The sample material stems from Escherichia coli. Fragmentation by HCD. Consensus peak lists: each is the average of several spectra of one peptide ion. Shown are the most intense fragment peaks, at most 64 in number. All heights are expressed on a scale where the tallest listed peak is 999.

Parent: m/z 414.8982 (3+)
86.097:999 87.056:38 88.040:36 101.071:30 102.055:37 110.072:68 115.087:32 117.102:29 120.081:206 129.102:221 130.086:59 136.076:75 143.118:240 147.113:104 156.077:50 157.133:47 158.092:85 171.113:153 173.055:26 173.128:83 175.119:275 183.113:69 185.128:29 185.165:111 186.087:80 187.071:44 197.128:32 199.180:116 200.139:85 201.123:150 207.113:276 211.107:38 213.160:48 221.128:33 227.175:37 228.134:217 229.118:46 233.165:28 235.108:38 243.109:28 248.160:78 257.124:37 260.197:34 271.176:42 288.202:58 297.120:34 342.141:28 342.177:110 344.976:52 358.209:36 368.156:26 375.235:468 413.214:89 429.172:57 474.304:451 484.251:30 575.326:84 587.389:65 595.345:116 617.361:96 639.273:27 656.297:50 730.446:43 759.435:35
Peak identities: 175.119 [y1 +R], 288.202 [y2 +L], 375.235 [y3 +S], 474.304 [y4 +V], 587.389 [y5 +I], 759.435 [y7 +GD], 228.134 [b2 +VQ], 342.177 [b3 +N], 413.214 [b4 +A], 484.251 [b5 +A], 656.297 [b7 +GD], 158.092 [y1-17], 271.176 [y2-17], 358.209 [y3-17], 211.107 [b2-17], 639.273 [b7-17], 200.139 [a2], 173.055 [internal GD], 173.128 [internal SL-28], 183.113 [internal SL-18], 185.165 [internal IV-28], 186.087 [internal NA], 201.123 [internal SL], 213.160 [internal IV], 229.118 [internal DI], 243.109 [internal QN], 257.124 [internal NAA], 86.097 [imm(L/I)], 87.056 [imm(N)], 88.040 [imm(D)], 101.071 [imm(Q)]
Peptide matches:
1) VQNAAGDIVSLR [almost certain]
Modifications: none; Chemical formula: C52H91N17O18; Cleavages seen: 9 of 11; Protein match: Mannose-6-phosphate isomerase (manA, P00946); Organism: Escherichia coli; Order not fixed by the main ion series: V1-Q2, G6-D7